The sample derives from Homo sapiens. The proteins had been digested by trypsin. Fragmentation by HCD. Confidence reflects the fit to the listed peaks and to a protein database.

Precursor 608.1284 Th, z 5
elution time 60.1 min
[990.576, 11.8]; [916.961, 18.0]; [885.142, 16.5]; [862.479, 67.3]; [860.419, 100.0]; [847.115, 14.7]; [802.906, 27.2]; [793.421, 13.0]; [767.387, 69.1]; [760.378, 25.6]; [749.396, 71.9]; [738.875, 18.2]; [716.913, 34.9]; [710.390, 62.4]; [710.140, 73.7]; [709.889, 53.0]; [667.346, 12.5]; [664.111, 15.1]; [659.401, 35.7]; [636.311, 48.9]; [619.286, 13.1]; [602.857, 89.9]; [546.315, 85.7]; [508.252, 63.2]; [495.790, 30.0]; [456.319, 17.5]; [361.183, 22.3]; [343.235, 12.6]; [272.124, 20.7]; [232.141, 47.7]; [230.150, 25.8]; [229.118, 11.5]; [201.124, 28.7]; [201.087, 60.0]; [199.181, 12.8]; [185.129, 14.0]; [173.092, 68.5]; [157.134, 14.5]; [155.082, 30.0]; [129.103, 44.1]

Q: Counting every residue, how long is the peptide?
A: 28 residues long.

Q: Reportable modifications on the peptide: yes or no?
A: Nope.

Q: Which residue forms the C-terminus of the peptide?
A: It is arginine (R).

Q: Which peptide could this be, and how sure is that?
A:
- AEALLSHAPRLDSDGADLLTKLLQFEGR (0.99)

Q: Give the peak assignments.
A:
- 232.141: y2
- 361.183: y3
- 508.252: y4
- 636.311: y5
- 749.396: y6
- 862.479: y7
- 990.576: y8
- 495.790: y8²⁺
- 546.315: y9²⁺
- 602.857: y10²⁺
- 659.401: y11²⁺
- 716.913: y12²⁺
- 847.115: y23³⁺
- 201.087: b2
- 272.124: b3
- 793.421: b8
- 738.875: b14²⁺
- 767.387: b15²⁺
- 802.906: b16²⁺
- 860.419: b17²⁺
- 916.961: b18²⁺
- 619.286: y5-NH3
- 173.092: a2
- 157.134: int. AL-CO
- 185.129: int. AL
- 201.124: int. LS
- 229.118: int. LD
- 230.150: int. TK
- 343.235: int. LTK
- 456.319: int. LLTK

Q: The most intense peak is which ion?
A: m/z 860.419 is assigned as b17²⁺, that is, the first 17 residues (AEALLSHAPRLDSDGAD), charge 2+.

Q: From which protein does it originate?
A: Cyclin-dependent kinase 16 (CDK16, Q00536), residues 405 to 432.